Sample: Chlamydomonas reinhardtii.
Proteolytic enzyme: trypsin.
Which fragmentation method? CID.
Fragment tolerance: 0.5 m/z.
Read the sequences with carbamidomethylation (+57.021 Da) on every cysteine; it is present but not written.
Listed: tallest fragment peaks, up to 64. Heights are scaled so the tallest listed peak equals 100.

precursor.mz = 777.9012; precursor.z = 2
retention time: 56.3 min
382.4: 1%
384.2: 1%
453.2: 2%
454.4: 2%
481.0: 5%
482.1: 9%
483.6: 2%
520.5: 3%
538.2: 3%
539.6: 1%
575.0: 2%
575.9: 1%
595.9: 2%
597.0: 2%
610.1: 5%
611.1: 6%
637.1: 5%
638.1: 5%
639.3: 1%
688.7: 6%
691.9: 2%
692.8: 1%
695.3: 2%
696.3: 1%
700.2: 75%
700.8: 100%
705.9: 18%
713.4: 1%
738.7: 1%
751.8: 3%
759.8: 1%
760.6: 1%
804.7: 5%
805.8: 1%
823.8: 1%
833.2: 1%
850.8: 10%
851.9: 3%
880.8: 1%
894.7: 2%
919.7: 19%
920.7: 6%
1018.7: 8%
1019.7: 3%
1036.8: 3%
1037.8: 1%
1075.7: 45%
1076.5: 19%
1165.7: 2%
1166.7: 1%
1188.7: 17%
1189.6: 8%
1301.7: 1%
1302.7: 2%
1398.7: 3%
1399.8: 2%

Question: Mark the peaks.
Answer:
804.7 y6
919.7 y7 +D
1018.7 y8 +V
1075.7 y9 +G
1188.7 y10 +L
1398.7 y12 +PI
700.2 y12++
751.8 b8
850.8 b9 +V
1036.8 b10 +W
1165.7 b11 +E
805.8 y6 isotope
851.9 b9 isotope
920.7 y7 isotope
1019.7 y8 isotope
1037.8 b10 isotope
1076.5 y9 isotope
1166.7 b11 isotope
1189.6 y10 isotope
1399.8 y12 isotope

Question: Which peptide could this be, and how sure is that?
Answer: GVPILGVDVWEHAY (near certain, 99%)